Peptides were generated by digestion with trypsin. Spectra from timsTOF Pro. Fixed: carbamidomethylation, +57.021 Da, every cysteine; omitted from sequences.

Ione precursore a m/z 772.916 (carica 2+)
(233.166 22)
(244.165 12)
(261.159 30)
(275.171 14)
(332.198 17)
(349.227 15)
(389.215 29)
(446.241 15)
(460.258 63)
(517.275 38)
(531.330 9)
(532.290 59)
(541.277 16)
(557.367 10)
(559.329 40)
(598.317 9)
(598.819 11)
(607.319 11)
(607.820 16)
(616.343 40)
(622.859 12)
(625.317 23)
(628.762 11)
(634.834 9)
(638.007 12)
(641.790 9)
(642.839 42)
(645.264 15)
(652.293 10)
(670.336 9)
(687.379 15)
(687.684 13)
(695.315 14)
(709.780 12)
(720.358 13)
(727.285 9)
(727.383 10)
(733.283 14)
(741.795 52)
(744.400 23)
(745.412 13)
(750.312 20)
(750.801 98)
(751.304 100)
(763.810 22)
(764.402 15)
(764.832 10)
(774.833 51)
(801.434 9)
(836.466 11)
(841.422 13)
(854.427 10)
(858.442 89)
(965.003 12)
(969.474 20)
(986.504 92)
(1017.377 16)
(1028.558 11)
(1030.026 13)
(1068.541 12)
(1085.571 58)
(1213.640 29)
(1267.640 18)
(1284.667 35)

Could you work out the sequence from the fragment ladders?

For precursor m/z 772.916 and charge 2+: neutral mass 1543.817 Da.

y ladder, read from the C-terminal end, beginning with water plus a proton (19.018):
y? 275.171: +256.153 = a gap (could be K + Q, in either order)
y? 389.215: +114.044 = N
y? 517.275: +128.060 = Q
y? 616.343: +99.068 = V
y? 744.400: +128.057 = Q
y? 858.442: +114.042 = N
y? 986.504: +128.062 = Q
y? 1085.571: +99.067 = V
y? 1213.640: +128.069 = Q
y? 1284.667: +71.027 = A
Subtract the last y ion from the whole peptide (MH+): 260.16 = a gap (could be F + L/I, in either order)

Reading from the N-terminal end, the b series starts at a proton (1.007):
b2 261.159: +260.152 = a gap (could be F + L/I, in either order)
b3 332.198: +71.039 = A
b4 460.258: +128.060 = Q
b5 559.329: +99.071 = V
b6 687.379: +128.050 = Q
b7 801.434: +114.055 = N
b9 1028.558: +227.124 = a gap (could be A + R, or L/I + N, or Q + V, in either order)

That gives <260.152>AQVQNQVQN<256.153>; these steps do not settle the rest.

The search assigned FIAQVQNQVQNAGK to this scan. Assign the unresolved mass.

Gap 260.152 -> FI (260.152)
Gap 256.153 -> AGK (256.154)
The whole peptide comes to 1543.811 Da, against 1543.817 measured.

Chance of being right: 0.99
Labelled peaks: a2 (233.166), b2 (261.159), y3 (275.171), b3 (332.198), y4 (389.215), b4 (460.258), y5 (517.275), a5 (531.330), b5 (559.329), y11++ (607.319), y11++ M+1 (607.820), y6 (616.343), y12++ (642.839), b6 (687.379), y7-NH3 (727.383), y7 (744.400), precursor-NH3++ (764.402), b7 (801.434), y8-NH3 (841.422), y8 (858.442), y9-NH3 (969.474), y9 (986.504), b9 (1028.558), y10-NH3 (1068.541), y10 (1085.571), y11 (1213.640), y12-NH3 (1267.640), y12 (1284.667)